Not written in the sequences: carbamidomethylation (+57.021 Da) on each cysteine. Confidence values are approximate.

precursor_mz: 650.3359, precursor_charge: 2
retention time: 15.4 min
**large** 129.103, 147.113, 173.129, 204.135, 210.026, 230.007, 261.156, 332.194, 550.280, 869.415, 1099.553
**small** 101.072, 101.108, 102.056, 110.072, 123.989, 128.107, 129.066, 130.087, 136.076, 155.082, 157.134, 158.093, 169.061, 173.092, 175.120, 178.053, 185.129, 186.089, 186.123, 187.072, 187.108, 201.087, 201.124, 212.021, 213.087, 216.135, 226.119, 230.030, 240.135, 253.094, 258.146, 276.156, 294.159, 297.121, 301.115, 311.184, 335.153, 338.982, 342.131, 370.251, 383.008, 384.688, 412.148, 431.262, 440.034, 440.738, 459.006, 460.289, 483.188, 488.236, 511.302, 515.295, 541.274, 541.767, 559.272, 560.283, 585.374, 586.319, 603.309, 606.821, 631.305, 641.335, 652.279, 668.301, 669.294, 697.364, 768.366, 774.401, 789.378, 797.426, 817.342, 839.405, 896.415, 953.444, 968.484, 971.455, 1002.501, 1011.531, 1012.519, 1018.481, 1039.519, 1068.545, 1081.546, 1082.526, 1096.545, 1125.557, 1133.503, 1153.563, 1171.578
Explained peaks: 550.280 y_12++, 173.129 a_2+, 1099.553 y_12+, 261.156 y_3+, 869.415 b_9+, 129.103 y_1-H2O+, 147.113 y_1+, 204.135 y_2+, 332.194 y_4+, 431.262 y_5+, 1039.519 b_11+, 130.087 y_1-NH3+, 201.124 b_2+, 541.767 y_12-NH3++, 1096.545 b_12+, 1011.531 a_11+, 968.484 b_10+, 1153.563 b_13+, 541.274 y_12-H2O++, 186.123 y_2-H2O+, 1082.526 y_12-NH3+, 102.056 imm(E), 186.089 int(AGG), 1081.546 y_12-H2O+, 697.364 b_7+, 789.378 y_9+, 641.335 precursor-H2O++, 603.309 y_7+, 1002.501 y_11+, 606.821 y_13++, 101.072 int(AG-CO), 1068.545 a_12+, 187.072 int(GE), 169.061 int(GE-H2O), 101.108 imm(K), 155.082 int(PG), 311.184 int(PGR), 511.302 b_5+, 187.108 y_2-NH3+, 129.066 int(AG)
Plausible peptides:
1) SIPGRGEGDVAGGK [almost certain]
Chemical formula: C53H90N18O20
Bond coverage: 10 of 13
Protein match: Uncharacterized protein (FUG_LOCUS431643, A0A2H3FS21)
Residues: 190-203
Organism: Gibberella zeae
Measured neutral mass: 1298.657 Da

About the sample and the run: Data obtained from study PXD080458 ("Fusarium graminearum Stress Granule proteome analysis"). Sample source (organism): Fusarium graminearum. Sample conditions: extract: stress granule-enriched fraction. Protease for the digest: trypsin. Instrument of acquisition: Q Exactive.